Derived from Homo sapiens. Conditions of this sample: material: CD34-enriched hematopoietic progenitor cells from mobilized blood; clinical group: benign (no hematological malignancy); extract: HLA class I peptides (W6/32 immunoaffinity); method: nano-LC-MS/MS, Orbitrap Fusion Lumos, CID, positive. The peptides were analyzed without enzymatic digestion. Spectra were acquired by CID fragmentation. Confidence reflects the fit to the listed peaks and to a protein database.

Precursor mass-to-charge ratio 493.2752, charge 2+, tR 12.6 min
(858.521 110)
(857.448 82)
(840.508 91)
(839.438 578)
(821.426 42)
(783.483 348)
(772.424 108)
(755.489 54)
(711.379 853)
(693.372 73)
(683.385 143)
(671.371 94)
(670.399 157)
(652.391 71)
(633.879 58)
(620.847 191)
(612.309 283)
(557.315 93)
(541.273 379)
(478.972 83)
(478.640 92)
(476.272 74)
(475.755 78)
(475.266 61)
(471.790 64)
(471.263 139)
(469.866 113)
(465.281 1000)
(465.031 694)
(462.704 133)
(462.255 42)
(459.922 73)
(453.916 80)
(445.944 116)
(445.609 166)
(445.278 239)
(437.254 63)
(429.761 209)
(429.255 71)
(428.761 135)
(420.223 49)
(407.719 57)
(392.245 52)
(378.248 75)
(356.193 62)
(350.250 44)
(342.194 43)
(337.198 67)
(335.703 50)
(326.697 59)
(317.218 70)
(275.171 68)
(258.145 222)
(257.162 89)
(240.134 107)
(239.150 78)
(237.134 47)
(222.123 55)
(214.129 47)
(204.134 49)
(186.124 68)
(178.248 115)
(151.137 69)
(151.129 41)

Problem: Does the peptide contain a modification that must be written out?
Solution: No reportable modification.

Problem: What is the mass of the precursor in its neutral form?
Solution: Taking the proton mass 1.00728 off the m/z and then multiplying by 2 gives 984.536 Da.

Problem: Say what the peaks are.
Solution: b_2 at 214.129 | y_2-H2O at 257.162 | y_2-NH3 at 258.145 | y_2 at 275.171 | b_7^2 at 356.193 | b_8^2 at 420.223 | y_4 at 445.278 | b_5 at 541.273 | b_6 at 612.309 | y_6 at 671.371 | a_7 at 683.385 | b_7-H2O at 693.372 | b_7 at 711.379 | y_7 at 772.424 | b_8-H2O at 821.426 | b_8 at 839.438

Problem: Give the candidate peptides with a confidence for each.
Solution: GRTPEAVQK
Confidence in the match: 99%
Likely co-fragmented peptide: TRNGKIIGK (2+), giving y_2 at 204.134 | y_3 at 317.218 | b_5 at 557.315 | b_6 at 670.399 | b_7 at 783.483 | b_8 at 840.508